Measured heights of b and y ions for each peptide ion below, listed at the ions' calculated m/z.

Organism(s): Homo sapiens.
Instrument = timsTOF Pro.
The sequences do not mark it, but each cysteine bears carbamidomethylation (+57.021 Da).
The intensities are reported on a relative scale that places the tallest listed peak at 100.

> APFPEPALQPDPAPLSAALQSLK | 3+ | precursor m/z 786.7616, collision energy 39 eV
1. [1331.663,15] (b13)
2. [1310.731,25] (y13)
3. [1260.626,5] (b12)
4. [1195.704,16] (y12)
5. [1163.573,32] (b11)
6. [1095.594,11] (y21²⁺)
7. [1048.546,24] (b10)
8. [1027.615,19] (y10)
9. [951.493,23] (b9)
10. [930.562,24] (y9)
11. [860.486,13] (y17²⁺)
12. [823.435,18] (b8)
13. [817.478,36] (y8)
14. [768.425,10] (y15²⁺)
15. [730.446,20] (y7)
16. [710.351,34] (b7)
17. [704.396,27] (y14²⁺)
18. [659.409,33] (y6)
19. [655.869,28] (y13²⁺)
20. [639.314,18] (b6)
21. [598.356,32] (y12²⁺)
22. [588.372,56] (y5)
23. [542.261,24] (b5)
24. [514.311,100] (y10²⁺)
25. [475.287,36] (y4)
26. [465.785,20] (y9²⁺)
27. [413.218,13] (b4)
28. [347.229,35] (y3)
29. [316.166,48] (b3)

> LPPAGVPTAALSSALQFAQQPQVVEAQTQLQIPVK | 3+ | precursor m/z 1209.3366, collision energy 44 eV
1. [1353.774,10] (y12)
2. [1254.705,25] (y11)
3. [1197.163,10] (y21²⁺)
4. [1162.647,20] (b13)
5. [1076.592,33] (y19²⁺)
6. [1075.615,25] (b12)
7. [1054.625,30] (y9)
8. [988.583,34] (b11)
9. [926.567,39] (y8)
10. [903.510,100] (y16²⁺)
11. [875.499,32] (b10)
12. [839.480,40] (y15²⁺)
13. [825.519,25] (y7)
14. [697.461,50] (y6)
15. [584.377,50] (y5)
16. [535.324,52] (b6)
17. [456.318,85] (y4)
18. [343.234,72] (y3)

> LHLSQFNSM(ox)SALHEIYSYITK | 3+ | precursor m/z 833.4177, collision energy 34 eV
1. [1266.673,51] (y10)
2. [1176.570,23] (b20²⁺)
3. [1161.536,57] (b10)
4. [1153.589,17] (y9)
5. [1126.046,14] (b19²⁺)
6. [1124.551,81] (y19²⁺)
7. [1069.504,75] (b18²⁺)
8. [1068.009,93] (y18²⁺)
9. [1024.493,100] (y17²⁺)
10. [960.464,41] (y16²⁺)
11. [944.457,41] (b16²⁺)
12. [887.487,83] (y7)
13. [840.436,75] (b7)
14. [829.908,87] (y14²⁺)
15. [774.403,17] (y6)
16. [741.862,91] (b13²⁺)
17. [726.393,42] (b6)
18. [673.332,83] (b12²⁺)
19. [633.840,61] (y10²⁺)
20. [616.790,85] (b11²⁺)
21. [611.340,75] (y5)
22. [579.325,72] (b5)
23. [451.266,93] (b4)
24. [364.234,78] (b3)
25. [361.245,85] (y3)
26. [251.150,67] (b2)
27. [248.160,45] (y2)

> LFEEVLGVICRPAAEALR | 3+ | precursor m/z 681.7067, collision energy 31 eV
1. [1043.542,14] (y9)
2. [965.514,29] (y17²⁺)
3. [891.980,100] (y16²⁺)
4. [887.487,23] (b8)
5. [827.459,53] (y15²⁺)
6. [762.938,30] (y14²⁺)
7. [731.397,30] (b6)
8. [727.410,45] (y7)
9. [713.403,75] (y13²⁺)
10. [656.861,85] (y12²⁺)
11. [628.351,33] (y11²⁺)
12. [618.313,74] (b5)
13. [578.816,38] (y10²⁺)
14. [522.274,57] (y9²⁺)
15. [519.245,59] (b4)
16. [390.202,28] (b3)
17. [359.240,39] (y3)
18. [261.160,18] (b2)

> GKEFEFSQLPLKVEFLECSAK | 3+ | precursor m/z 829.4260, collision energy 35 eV
1. [1420.750,21] (y12)
2. [1323.698,20] (y11)
3. [1276.657,33] (b11)
4. [1170.583,50] (b20²⁺)
5. [1163.573,23] (b10)
6. [1151.077,30] (y19²⁺)
7. [1135.064,40] (b19²⁺)
8. [1091.548,37] (b18²⁺)
9. [1086.556,21] (y18²⁺)
10. [1082.519,26] (y9)
11. [1066.520,57] (b9)
12. [1013.022,59] (y17²⁺)
13. [1011.533,40] (b17²⁺)
14. [983.450,32] (y8)
15. [953.436,27] (b8)
16. [948.500,60] (y16²⁺)
17. [947.011,15] (b16²⁺)
18. [874.966,46] (y15²⁺)
19. [854.408,8] (y7)
20. [825.378,35] (b7)
21. [767.421,43] (y13²⁺)
22. [752.414,40] (b13²⁺)
23. [738.346,41] (b6)
24. [710.879,55] (y12²⁺)
25. [707.339,37] (y6)
26. [702.880,18] (b12²⁺)
27. [605.810,35] (y10²⁺)
28. [594.255,23] (y5)
29. [591.277,37] (b5)
30. [582.290,48] (b10²⁺)
31. [477.222,15] (b8²⁺)
32. [465.213,100] (y4)
33. [462.235,32] (b4)
34. [413.193,39] (b7²⁺)
35. [315.166,39] (b3)
36. [305.182,28] (y3)

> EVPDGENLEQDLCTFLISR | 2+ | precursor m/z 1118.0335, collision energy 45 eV
1. [1494.762,52] (y12)
2. [1252.635,12] (y10)
3. [1124.577,21] (y9)
4. [1009.550,50] (y8)
5. [983.432,68] (b9)
6. [896.466,48] (y7)
7. [854.389,67] (b8)
8. [736.435,39] (y6)
9. [635.388,74] (y5)
10. [627.262,82] (b6)
11. [488.319,100] (y4)
12. [375.235,54] (y3)
13. [262.151,74] (y2)

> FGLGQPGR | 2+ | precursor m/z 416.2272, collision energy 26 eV
1. [684.379,100] (y7)
2. [627.357,54] (y6)
3. [514.273,52] (y5)
4. [457.252,36] (y4)
5. [375.203,49] (b4)
6. [329.193,18] (y3)
7. [205.097,38] (b2)

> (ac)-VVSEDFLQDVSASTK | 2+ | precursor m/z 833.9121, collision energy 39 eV
1. [1525.738,14] (y14)
2. [1426.670,67] (y13)
3. [1339.638,33] (y12)
4. [1332.632,31] (b12)
5. [1261.595,26] (b11)
6. [1210.595,52] (y11)
7. [1095.568,17] (y10)
8. [1075.494,17] (b9)
9. [960.467,25] (b8)
10. [948.500,68] (y9)
11. [835.416,59] (y8)
12. [832.409,56] (b7)
13. [719.325,100] (b6)
14. [707.357,37] (y7)
15. [592.330,25] (y6)
16. [572.256,87] (b5)
17. [493.262,27] (y5)
18. [406.230,68] (y4)
19. [335.193,48] (y3)
20. [328.187,80] (b3)
21. [248.160,42] (y2)
22. [241.155,58] (b2)

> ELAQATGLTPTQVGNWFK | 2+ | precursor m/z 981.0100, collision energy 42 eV
1. [1647.849,19] (y15)
2. [1519.790,18] (y14)
3. [1448.753,24] (y13)
4. [1347.706,33] (y12)
5. [1290.684,8] (y11)
6. [1211.627,36] (b12)
7. [1177.600,22] (y10)
8. [1076.552,31] (y9)
9. [982.520,36] (b10)
10. [979.500,33] (y8)
11. [885.468,29] (b9)
12. [878.452,48] (y7)
13. [784.420,50] (b8)
14. [750.393,15] (y6)
15. [671.336,32] (b7)
16. [651.325,59] (y5)
17. [614.314,18] (b6)
18. [594.303,16] (y4)
19. [513.267,59] (b5)
20. [480.261,21] (y3)
21. [442.230,48] (b4)
22. [314.171,100] (b3)
23. [294.181,50] (y2)
24. [243.134,29] (b2)

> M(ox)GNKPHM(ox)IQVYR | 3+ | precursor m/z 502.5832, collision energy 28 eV
1. [1059.540,8] (y8)
2. [962.488,36] (y7)
3. [825.429,99] (y6)
4. [681.314,18] (b6)
5. [679.854,48] (y11²⁺)
6. [678.393,36] (y5)
7. [651.343,38] (y10²⁺)
8. [565.309,36] (y4)
9. [544.255,40] (b5)
10. [530.274,55] (y8²⁺)
11. [481.747,35] (y7²⁺)
12. [471.220,35] (b8²⁺)
13. [437.251,35] (y3)
14. [413.218,29] (y6²⁺)
15. [341.160,100] (b6²⁺)
16. [338.182,26] (y2)
17. [319.107,35] (b3)
18. [224.105,32] (b4²⁺)
19. [175.119,43] (y1)